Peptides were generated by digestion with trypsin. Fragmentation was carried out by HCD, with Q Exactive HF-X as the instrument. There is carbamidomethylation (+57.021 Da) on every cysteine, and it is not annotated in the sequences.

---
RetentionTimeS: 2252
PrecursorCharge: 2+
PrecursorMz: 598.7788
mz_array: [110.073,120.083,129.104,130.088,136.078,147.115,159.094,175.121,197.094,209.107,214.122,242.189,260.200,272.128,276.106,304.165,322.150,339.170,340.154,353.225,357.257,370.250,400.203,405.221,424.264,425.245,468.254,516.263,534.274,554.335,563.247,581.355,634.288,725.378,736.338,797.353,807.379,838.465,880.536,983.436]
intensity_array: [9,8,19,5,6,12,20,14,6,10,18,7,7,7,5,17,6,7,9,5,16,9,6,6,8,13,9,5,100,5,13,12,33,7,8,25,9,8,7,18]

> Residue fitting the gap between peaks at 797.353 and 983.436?
Difference 186.083, in line with tryptophan (W) (residue mass 186.079).

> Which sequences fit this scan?
1) VNWYASGDER - 0.99

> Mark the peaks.
* 634.288 = y6
* 797.353 = y7
* 159.094 = imm(W)
* 983.436 = y8
* 214.122 = b2
* 304.165 = y2
* 175.121 = y1
* 563.247 = y5
* 400.203 = b3
* 136.078 = imm(Y)
* 197.094 = b2-NH3

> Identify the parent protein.
Bacteriocin immunity protein (BTBSAS_260014, A0A2X0S7H9, Brochothrix thermosphacta), residues 2 to 11.

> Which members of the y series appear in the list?
y1, y2, y5, y6, y7 and y8.

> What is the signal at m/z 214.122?
It is b2 at m/z 214.122: the first 2 residues (VN), charge 1+.

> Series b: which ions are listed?
b2 and b3.